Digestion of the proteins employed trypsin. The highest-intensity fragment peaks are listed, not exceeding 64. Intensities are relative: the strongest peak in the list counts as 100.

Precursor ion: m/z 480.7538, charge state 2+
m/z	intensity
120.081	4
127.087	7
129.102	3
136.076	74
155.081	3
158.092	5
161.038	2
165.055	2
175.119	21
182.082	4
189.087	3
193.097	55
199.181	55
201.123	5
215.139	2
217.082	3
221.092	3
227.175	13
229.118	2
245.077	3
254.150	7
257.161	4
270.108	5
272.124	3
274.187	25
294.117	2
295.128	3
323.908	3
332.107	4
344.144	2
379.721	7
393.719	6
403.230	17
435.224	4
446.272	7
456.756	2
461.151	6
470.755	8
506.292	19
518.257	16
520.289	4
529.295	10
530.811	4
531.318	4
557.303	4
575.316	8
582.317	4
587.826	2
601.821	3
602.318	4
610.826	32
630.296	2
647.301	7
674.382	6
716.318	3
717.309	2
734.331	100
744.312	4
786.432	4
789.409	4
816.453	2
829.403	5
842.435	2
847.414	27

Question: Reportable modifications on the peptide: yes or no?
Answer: No.

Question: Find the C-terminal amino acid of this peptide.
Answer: Residue: arginine (R).

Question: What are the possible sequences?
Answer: ILSEDEVR
Posterior probability: 0.99

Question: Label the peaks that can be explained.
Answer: y1-NH3 158.092; y1 175.119; internal SE-CO 189.087; a2 199.181; internal LS 201.123; internal SE 217.082; b2 227.175; internal EV 229.118; internal ED 245.077; y2-NH3 257.161; y2 274.187; internal SED 332.107; internal DEV 344.144; y3 403.230; internal SEDE 461.151; y4 518.257; y5 647.301; y6-H2O 716.318; y6-NH3 717.309; y6 734.331; y7-H2O 829.403; y7 847.414

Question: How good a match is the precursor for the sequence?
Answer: Compared with the calculated m/z (480.7535), the error amounts to +0.7 ppm.

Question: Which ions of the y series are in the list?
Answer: y1, y2, y3, y4, y5, y6 and y7.